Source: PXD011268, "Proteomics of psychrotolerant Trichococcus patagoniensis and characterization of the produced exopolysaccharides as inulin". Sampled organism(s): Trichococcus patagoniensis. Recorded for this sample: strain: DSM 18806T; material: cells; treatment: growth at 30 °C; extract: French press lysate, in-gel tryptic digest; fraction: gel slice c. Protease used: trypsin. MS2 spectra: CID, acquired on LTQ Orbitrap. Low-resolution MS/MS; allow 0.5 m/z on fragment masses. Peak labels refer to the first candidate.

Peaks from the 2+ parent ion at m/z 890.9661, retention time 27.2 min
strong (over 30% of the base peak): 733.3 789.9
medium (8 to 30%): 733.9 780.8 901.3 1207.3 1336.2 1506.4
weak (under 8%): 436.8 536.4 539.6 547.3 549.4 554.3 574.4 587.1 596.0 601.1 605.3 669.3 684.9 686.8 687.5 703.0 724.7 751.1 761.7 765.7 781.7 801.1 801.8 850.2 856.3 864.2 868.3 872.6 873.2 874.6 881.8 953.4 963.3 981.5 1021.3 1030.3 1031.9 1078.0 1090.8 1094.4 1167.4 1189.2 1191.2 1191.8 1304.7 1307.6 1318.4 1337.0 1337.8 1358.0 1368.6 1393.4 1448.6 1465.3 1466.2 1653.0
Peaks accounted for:
901.3: y8
1030.3: y9 +E
1167.4: y10 +H
1368.6: y13 +GGS
684.9: y13++
733.3: y14++ +P
789.9: y15++ +L
751.1: b8
1094.4: b11 +ETL
1207.3: b12 +I
1336.2: b13 +E
1393.4: b14 +G
1506.4: b15 +I
780.8: y15-H2O++
596.0: b7-H2O
963.3: b10-H2O
1189.2: b12-H2O
881.8: precursor-H2O++
Top candidate: SDLPGGSHETLIEGIQK (confidence 99%)
Modifications: none
Formula: C76H125N21O28
Monoisotopic mass: 1779.9003 Da
Precursor mass error: +9.7 ppm
Intensity explained: 67%
Neutral mass: 1779.918 Da